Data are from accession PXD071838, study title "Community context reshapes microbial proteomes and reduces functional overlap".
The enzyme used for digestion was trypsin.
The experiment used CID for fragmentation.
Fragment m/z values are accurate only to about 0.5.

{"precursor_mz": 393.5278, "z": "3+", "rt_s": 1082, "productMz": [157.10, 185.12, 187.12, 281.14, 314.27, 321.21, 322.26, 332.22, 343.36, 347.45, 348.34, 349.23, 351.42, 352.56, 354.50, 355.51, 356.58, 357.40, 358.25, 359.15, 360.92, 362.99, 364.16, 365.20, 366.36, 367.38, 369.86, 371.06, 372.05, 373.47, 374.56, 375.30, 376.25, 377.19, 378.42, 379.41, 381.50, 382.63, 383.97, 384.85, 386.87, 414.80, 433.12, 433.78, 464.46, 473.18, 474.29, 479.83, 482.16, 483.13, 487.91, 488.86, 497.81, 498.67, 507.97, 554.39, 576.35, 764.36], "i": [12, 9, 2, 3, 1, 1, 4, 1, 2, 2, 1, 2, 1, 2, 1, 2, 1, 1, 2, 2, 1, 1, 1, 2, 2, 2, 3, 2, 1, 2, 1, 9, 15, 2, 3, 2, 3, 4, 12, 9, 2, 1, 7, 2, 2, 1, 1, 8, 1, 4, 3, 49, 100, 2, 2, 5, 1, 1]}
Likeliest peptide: AIETTYEHSK - high, 99%
PTMs: none; Monoisotopic mass: 1177.5615 Da; Protein match: ABC-type glycerol-3-phosphate transport system, substrate-binding protein (SAMN02745229_03482, A0A1M6DAI9); Residues: 409-418
Identified fragments: y8^2 (497.81), y8-H2O^2 (488.86), a2 (157.10), b2 (185.12), y7^2 (433.12), y9^2 (554.39), y6^2 (382.63), y4-NH3 (483.13)